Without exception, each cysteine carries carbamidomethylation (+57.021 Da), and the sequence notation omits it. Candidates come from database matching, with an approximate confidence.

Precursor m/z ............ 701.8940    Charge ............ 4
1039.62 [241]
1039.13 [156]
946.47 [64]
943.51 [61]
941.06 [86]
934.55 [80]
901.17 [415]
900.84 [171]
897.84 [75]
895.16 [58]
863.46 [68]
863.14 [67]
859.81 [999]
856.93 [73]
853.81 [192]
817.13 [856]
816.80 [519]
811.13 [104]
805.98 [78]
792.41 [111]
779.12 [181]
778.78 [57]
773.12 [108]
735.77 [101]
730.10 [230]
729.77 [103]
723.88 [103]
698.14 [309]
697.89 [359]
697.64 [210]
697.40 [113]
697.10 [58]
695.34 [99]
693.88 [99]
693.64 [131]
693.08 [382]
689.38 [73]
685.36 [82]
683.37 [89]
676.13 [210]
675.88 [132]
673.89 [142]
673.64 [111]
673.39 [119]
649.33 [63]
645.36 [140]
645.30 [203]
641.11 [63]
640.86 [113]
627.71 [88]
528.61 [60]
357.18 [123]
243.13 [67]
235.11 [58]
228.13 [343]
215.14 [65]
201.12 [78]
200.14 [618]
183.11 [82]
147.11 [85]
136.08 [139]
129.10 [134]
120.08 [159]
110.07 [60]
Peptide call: NLENEQPVHLLRPGPGPEGLRQLLK
Estimated probability: 90%
Molecular formula: C124H206N38O36
Error: +0.4 ppm
Intensity explained: 57%
Cleavages seen: 8 of 24
Annotated peaks:
mz,ion
147.11,y1
941.06,y17++
627.71,y17+++
1039.13,y19++
693.08,y19+++
735.77,y20+++
778.78,y21+++
816.80,y22+++
859.81,y23+++
673.39,y24++++
228.13,b2
357.18,b3
129.10,y1-H2O
200.14,a2
697.40,precursor-H2O++++
110.07,imm. H
673.64,y24++++ M+1
673.89,y24++++ M+2
697.64,precursor-H2O++++ M+1
697.89,precursor-H2O++++ M+2
698.14,precursor-H2O++++ M+3
817.13,y22+++ M+1
1039.62,y19++ M+1

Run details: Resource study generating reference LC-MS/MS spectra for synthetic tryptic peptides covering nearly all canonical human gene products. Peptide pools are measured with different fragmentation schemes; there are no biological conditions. Sample details: run type: standard. Note that fragmentation was by HCD. Sample: chemically synthesised peptides.